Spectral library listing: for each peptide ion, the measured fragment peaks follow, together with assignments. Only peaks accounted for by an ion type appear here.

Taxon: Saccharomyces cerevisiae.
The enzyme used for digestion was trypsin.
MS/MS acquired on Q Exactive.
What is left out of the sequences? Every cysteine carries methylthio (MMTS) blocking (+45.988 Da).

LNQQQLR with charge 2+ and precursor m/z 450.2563
84.045 17% [Imm-Q-17]; 86.097 100% [Imm-L/I]; 87.055 11% [Imm-N]; 101.071 15% [Imm-Q]; 175.119 70% [y1]; 228.133 12% [b2]
288.202 11% [y2]; 416.260 14% [y3]; 544.319 22% [y4]; 672.375 26% [y5]; 786.421 15% [y6]
ID confidence: 0.99